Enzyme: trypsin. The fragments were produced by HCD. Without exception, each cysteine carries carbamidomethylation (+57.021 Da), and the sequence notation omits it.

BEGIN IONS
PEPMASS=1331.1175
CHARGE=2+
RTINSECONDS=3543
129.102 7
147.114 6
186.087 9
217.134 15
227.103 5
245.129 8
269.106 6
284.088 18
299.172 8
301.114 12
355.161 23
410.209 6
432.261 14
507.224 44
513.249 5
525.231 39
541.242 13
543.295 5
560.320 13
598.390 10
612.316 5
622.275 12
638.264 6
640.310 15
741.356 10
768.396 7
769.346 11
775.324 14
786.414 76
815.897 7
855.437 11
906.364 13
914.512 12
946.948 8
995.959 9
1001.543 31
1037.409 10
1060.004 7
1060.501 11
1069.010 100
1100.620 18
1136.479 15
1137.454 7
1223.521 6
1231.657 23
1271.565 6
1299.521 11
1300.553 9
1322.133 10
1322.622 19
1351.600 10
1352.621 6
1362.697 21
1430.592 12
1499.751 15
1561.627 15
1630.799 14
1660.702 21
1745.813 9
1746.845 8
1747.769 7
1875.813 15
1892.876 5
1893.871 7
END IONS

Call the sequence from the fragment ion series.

Precursor (2+) at m/z 1331.1175: neutral mass 2660.220 Da.

Starting from water plus a proton (19.018), the y series reads from the C-terminus:
y1 147.114: +128.096 = K
y3 432.261: +285.147 = a gap consistent with E + R, or V + W
y4 560.320: +128.059 = Q
y6 786.414: +226.094 = a gap consistent with E + P
y7 914.512: +128.098 = K
y8 1001.543: +87.031 = S
y9 1100.620: +99.077 = V
y10 1231.657: +131.037 = M
y11 1362.697: +131.040 = M
y12 1499.751: +137.054 = H
y13 1630.799: +131.048 = M
y14 1745.813: +115.014 = D
y15 1892.876: +147.063 = F
Last y ion to whole peptide (MH+): 768.35 = an open gap

Stepping through the b ions from the N-terminus, beginning from a proton (1.007):
b 410.209: +409.202 = an open gap
b 525.231: +115.022 = D
b 622.275: +97.044 = P
b 769.346: +147.071 = F
b 1430.592: +661.246 = an open gap
b 1561.627: +131.035 = M
b 1660.702: +99.075 = V
b 1875.813: +215.111 = a gap consistent with K + S

The steps fix [gap 409.202]DPFFDMHMMVSK[gap 226.094]Q[gap 285.147]K, where a mass stands for residues that they leave open.

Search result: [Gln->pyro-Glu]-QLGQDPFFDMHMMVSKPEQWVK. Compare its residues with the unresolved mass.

The gap of 409.202 is [Gln->pyro-Glu]-QLGQ, calculated 409.196.
The gap of 226.094 is PE, calculated 226.095.
The gap of 285.147 is WV, calculated 285.148.
Whole peptide: calculated 2660.223 Da, measured 2660.220.

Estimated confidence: almost certain
Matched peaks: 129.102 y1-H2O; 147.114 y1; 186.087 GQ internal; 217.134 PF-CO internal; 227.103 PE internal; 245.129 PF internal; 269.106 MH internal; 299.172 LGQ internal; 301.114 GQD internal; 355.161 PEQ internal; 410.209 b4; 432.261 y3; 507.224 b5-H2O; 525.231 b5; 541.242 PEQW internal; 543.295 y4-NH3; 560.320 y4; 622.275 b6; 638.264 PFFDM internal; 640.310 PEQWV internal; 741.356 a7; 768.396 y6-H2O; 769.346 b7; 775.324 PFFDMH internal; 786.414 y6; 815.897 y13++; 914.512 y7; 946.948 y15++; 1001.543 y8; 1060.004 y17-H2O++; 1060.501 y17-NH3++; 1069.010 y17++; 1100.620 y9; 1231.657 y10; 1322.133 prec-H2O++; 1322.622 prec-NH3++; 1362.697 y11; 1430.592 b12; 1499.751 y12; 1561.627 b13; 1630.799 y13; 1660.702 b14; 1745.813 y14; 1875.813 b16; 1892.876 y15; 1893.871 y15 iso1